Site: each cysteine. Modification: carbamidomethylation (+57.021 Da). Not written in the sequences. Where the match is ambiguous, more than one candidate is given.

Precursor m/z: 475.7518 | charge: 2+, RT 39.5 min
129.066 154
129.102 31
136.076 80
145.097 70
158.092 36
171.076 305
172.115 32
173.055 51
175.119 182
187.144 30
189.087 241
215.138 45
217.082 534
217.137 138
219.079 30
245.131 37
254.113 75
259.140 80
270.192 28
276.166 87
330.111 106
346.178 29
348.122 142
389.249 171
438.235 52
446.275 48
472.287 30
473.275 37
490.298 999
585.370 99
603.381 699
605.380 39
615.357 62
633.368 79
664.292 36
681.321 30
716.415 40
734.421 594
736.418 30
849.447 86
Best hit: TDMLTLTR
Confidence in the match: 0.99
Mods: none
Mass error: -1.3 ppm
Explained intensity: 78%
Cleavages seen: 7 of 7
Protein: Fructose-1,6-bisphosphatase isozyme 2 (FBP2, O00757)
Protein positions: 9-16
Measured neutral mass: 949.489 Da
Assigned peaks: {"y1-17": 158.09, "y1": 175.12, "int. LT-28": 187.14, "a2": 189.09, "int. LT": 215.14, "b2": 217.08, "int. ML-28": 217.14, "int. ML": 245.13, "y2-17": 259.14, "y2": 276.17, "b3-18": 330.11, "int. MLT": 346.18, "b3": 348.12, "y3": 389.25, "y4-18": 472.29, "y4-17": 473.28, "y4": 490.30, "y5-18": 585.37, "y5": 603.38, "y6-18": 716.42, "y6": 734.42, "y7": 849.45}

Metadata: The sample analysed here came from Homo sapiens. Spectra were acquired by HCD fragmentation.